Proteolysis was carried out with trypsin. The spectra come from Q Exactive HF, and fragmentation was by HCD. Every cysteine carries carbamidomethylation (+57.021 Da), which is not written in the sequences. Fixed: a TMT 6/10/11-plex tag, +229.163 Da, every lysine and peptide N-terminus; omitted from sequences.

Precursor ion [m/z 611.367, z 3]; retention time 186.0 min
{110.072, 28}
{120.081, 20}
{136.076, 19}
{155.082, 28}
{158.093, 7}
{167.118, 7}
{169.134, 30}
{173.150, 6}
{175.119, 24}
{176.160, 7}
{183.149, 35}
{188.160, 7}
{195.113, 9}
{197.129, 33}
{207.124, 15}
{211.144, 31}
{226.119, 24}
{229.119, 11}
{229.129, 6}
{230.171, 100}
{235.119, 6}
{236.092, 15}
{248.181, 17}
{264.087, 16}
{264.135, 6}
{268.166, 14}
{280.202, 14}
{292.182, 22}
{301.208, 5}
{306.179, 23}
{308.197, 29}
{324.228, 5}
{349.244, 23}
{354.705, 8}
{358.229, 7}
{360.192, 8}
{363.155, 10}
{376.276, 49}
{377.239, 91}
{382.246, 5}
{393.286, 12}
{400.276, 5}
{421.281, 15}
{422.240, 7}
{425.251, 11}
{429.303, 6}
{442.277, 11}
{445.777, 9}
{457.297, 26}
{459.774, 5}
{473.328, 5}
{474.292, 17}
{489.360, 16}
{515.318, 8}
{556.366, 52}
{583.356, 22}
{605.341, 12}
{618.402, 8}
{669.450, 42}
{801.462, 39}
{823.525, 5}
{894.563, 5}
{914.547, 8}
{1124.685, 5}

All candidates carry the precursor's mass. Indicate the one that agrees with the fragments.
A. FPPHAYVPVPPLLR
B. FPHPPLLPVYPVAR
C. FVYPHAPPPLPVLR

B
The counts of b and y ions that match are 5 for A, 11 for B and 2 for C.

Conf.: 0.99
Peak identities:
175.119	y1+
442.277	y4+
605.341	y5+
801.462	y7+
914.547	y8+
1124.685	y10+
377.239	b1+
474.292	b2+
306.179	b3++
354.705	b4++
459.774	b6++
158.093	y1-NH3+
229.129	y2-NH3+
425.251	y4-NH3+
349.244	a1+
583.356	a3+
268.166	internal PVA
308.197	internal PPL
324.228	internal PLL
360.192	internal PVY
421.281	internal PPLL
110.072	Imm-H
120.081	Imm-F
136.076	Imm-Y
230.171	cleaved tag